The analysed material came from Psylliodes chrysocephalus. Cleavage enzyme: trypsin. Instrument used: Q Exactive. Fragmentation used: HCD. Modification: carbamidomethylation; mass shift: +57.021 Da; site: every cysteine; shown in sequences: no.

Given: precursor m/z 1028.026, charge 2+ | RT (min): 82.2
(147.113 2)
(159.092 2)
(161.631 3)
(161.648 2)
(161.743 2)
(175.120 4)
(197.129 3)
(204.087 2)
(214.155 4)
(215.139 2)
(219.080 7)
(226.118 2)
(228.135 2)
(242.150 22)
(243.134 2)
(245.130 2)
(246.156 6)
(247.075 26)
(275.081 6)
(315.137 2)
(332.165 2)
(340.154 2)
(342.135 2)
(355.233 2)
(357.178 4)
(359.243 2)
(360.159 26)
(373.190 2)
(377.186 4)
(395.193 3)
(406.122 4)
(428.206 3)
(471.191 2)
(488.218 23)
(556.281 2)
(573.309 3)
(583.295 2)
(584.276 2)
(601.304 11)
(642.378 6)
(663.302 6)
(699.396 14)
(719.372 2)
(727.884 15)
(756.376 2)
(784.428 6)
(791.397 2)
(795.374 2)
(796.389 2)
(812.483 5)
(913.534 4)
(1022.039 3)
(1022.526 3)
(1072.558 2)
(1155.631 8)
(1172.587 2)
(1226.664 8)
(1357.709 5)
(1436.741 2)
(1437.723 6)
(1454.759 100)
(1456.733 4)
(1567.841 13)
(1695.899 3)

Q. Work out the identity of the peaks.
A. 175.12 -> y1, 246.16 -> y2, 359.24 -> y3, 642.38 -> y5, 699.40 -> y6, 812.48 -> y7, 913.53 -> y8, 1155.63 -> y10, 1226.66 -> y11, 1357.71 -> y12, 1454.76 -> y13, 727.88 -> y13^2+, 1567.84 -> y14, 784.43 -> y14^2+, 1695.90 -> y15, 247.08 -> b2, 360.16 -> b3, 488.22 -> b4, 601.30 -> b5, 1436.74 -> y13-H2O, 1437.72 -> y13-NH3, 719.37 -> y13-NH3^2+, 471.19 -> b4-NH3, 583.30 -> b5-H2O, 584.28 -> b5-NH3, 219.08 -> a2, 332.17 -> a3, 573.31 -> a5, 197.13 -> internal-TL-H2O, 214.16 -> internal-IQ-CO, 215.14 -> internal-TL, 242.15 -> internal-IQ, 245.13 -> internal-MI, 355.23 -> internal-IQL, 373.19 -> internal-MIQ, 159.09 -> imm. W

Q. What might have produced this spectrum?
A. DMIQLPMAQNTLGPWIAR (0.99)